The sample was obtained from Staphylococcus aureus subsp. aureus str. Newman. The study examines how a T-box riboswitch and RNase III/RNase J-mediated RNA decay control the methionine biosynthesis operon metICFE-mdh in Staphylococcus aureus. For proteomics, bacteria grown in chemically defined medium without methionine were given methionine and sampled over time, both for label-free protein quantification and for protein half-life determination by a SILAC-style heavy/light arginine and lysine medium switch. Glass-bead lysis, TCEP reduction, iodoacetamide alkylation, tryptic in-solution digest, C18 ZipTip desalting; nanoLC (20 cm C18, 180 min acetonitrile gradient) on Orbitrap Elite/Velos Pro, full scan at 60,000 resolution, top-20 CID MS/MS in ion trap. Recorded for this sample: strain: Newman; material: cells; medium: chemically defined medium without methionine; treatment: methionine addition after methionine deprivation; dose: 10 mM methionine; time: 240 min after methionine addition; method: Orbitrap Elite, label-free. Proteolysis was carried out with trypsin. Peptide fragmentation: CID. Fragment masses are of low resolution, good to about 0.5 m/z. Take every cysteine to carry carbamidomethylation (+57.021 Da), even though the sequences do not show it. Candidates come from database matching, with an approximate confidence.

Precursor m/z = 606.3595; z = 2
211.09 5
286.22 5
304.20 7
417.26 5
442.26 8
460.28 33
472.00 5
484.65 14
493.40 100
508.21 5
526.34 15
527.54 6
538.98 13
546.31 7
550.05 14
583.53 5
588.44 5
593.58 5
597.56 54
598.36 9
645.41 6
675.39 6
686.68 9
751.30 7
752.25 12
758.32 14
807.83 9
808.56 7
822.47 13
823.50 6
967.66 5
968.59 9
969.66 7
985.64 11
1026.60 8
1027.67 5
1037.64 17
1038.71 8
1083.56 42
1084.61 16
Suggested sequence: ILPILSDRER
Match confidence: 99%
Elemental formula: C53H94N16O16 | Theoretical neutral mass: 1210.7034 Da | Error: +0.9 ppm | Matched intensity: 55% | Bond coverage: 5 of 9 | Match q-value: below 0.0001 | Source protein: RNA polymerase sigma factor (sigB, A0A0H3K9K0)
What each peak is: y2-H2O+ 286.22, y2+ 304.20, y3-H2O+ 442.26, y3+ 460.28, y8++ 493.40, y9++ 550.05, precursor-H2O++ 597.56, y5-NH3+ 645.41, y6-NH3+ 758.32, y8-H2O+ 967.66, y8-NH3+ 968.59, y8-NH3+ isotope 969.66, y8+ 985.64, b9+ 1037.64, b9+ isotope 1038.71